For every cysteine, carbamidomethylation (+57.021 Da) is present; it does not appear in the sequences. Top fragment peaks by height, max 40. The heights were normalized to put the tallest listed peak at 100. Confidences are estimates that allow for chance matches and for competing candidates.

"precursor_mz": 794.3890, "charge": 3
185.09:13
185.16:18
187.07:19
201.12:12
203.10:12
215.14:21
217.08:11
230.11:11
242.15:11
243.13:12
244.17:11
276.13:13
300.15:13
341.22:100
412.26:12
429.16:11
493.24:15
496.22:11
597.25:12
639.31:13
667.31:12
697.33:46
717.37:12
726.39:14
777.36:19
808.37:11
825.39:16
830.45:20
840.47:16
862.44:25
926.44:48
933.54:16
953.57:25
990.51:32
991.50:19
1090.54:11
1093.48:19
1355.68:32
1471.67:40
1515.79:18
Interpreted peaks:
| m/z | ion |
|---|---|
| 493.24 | y5 |
| 697.33 | y7 +GF |
| 825.39 | y8 +Q |
| 926.44 | y9 +T |
| 717.37 | b6 |
| 830.45 | b7 +L |
| 276.13 | y2-H2O |
| 808.37 | y8-NH3 |
| 862.44 | y9-CH4SO |
| 185.16 | a2 |
Candidates, best first:
#1 VIGFHYLGPN[+0.9840]AGEVTQGFGAAM[+15.9949]K (moderate, 70%)
#2 VIGFHYLGPNAGEVTQGFGAAM[+15.9949]K selected as M+1 (very weak, 10%)
Either deamidation, or the instrument picked a heavier isotope.

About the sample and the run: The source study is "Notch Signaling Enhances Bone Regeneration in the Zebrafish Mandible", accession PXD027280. The sample was sourced from Danio rerio. Sample details: material: regenerating mandible tissue. The digesting enzyme was trypsin. Measured on Q Exactive HF. Peaks come from MaxQuant's processed lists, in which most multiply charged fragments are given as 1+.